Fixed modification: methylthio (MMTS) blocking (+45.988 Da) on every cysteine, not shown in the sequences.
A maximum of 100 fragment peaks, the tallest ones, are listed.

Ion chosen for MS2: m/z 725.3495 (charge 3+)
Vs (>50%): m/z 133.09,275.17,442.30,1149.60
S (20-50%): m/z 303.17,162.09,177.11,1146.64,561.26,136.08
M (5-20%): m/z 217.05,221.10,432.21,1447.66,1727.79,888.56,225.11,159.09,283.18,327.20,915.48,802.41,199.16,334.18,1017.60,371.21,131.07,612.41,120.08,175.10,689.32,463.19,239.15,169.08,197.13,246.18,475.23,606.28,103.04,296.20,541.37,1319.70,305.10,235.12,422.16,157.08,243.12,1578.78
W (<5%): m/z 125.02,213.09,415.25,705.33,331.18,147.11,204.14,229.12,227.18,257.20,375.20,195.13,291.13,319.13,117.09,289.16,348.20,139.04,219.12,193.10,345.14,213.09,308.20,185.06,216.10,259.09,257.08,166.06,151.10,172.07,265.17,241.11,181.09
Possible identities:
  YGLLCGSDGLPHLIVN(deam)GDQR: very high
Mods: deamidation on N16
Molecular formula: C93H148N26O30S2
Calculated mass: 2173.0296 Da
Precursor error: -1.4 ppm
Matched intensity: 20%
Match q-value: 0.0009
Ions assigned: y2 at 303.17, y4 at 475.23, y6 at 689.32, y7 at 802.41, y8 at 915.48, y10 at 1149.60, y12 at 1319.70, y15 at 1578.78, y16 at 1727.79, b3 at 334.18, a2 at 193.10, immonium Y at 136.08

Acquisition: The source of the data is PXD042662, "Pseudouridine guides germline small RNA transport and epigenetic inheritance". Sample organism: Arabidopsis thaliana. Experimental condition: extract: anti-GFP immunoprecipitation. Enzyme used for proteolysis: trypsin. Acquisition instrument: Orbitrap Exploris 480.